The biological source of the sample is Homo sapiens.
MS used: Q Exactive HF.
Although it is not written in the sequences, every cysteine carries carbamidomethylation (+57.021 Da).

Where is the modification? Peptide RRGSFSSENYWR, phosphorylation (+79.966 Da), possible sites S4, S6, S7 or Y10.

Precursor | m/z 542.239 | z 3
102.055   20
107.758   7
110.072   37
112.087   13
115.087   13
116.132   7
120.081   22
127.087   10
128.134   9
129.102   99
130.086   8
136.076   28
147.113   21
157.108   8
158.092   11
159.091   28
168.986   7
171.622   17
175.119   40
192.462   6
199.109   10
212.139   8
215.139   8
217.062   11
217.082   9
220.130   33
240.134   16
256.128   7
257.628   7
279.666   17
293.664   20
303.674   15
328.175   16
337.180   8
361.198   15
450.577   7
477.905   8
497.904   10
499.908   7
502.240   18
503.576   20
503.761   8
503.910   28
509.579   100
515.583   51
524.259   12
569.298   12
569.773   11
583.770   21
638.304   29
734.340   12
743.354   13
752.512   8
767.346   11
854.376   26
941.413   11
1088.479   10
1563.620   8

On the basis of y7 at 941.413 and y8 at 1088.479, the site that fits is S4, not S6. y6 at 854.376, y7 at 941.413 and y8 at 1088.479: consistent with S4, not with S7. ion(s): y3 at 524.259, y4 at 638.304 and y6 at 854.376 | fits: S4 | does not fit: Y10. The location is S4: RRGS[+79.9663]FSSENYWR.

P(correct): 0.99
Peak labels: 102.055 -> immonium E, 112.087 -> immonium R-NH3, 120.081 -> immonium F, 136.076 -> immonium Y, 157.108 -> b2(2+), 158.092 -> y1-NH3, 159.091 -> immonium W, 175.119 -> y1, 217.082 -> internal SE, 220.130 -> b4-H3PO4(2+), 293.664 -> b5-H3PO4(2+), 337.180 -> b6-H3PO4(2+), 361.198 -> y2, 502.240 -> b9-H3PO4(2+), 509.579 -> precursor-H3PO4(3+), 524.259 -> y3, 583.770 -> b10-H3PO4(2+), 638.304 -> y4, 767.346 -> y5, 854.376 -> y6, 941.413 -> y7, 1088.479 -> y8